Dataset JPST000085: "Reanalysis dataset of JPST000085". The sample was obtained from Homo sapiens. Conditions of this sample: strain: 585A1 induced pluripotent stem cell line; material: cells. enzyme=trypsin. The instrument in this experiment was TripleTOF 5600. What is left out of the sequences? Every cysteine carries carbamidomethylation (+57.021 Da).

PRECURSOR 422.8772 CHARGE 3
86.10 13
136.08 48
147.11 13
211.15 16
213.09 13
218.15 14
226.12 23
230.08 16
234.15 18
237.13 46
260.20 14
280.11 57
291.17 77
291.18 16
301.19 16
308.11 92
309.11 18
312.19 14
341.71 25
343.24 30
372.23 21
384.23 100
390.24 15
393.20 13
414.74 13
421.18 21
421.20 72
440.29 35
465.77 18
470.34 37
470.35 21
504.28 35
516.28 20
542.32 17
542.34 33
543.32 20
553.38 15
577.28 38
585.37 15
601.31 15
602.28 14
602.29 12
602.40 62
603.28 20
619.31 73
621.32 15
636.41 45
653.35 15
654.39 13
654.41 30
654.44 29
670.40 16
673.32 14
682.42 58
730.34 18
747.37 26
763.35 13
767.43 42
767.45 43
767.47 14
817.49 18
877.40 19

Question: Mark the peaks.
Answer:
147.11,y1
234.15,y2
291.17,y3
390.24,y4
504.28,y5
619.31,y6
747.37,y8
308.11,b2
421.20,b3
577.28,b5
763.35,b7
877.40,b8
372.23,y4-18
601.31,y6-18
602.28,y6-17
673.32,y7-17
730.34,y8-17
280.11,a2
393.20,a3
86.10,L/I immonium

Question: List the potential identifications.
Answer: CFIVGADNVGSK
Probability: 0.99

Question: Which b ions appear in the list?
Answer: b2, b3, b5, b7 and b8.

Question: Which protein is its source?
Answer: Putative ribosomal protein uL10-like (RPLP0P6, Q8NHW5), residues 27 to 38 (shared; other genes: 1).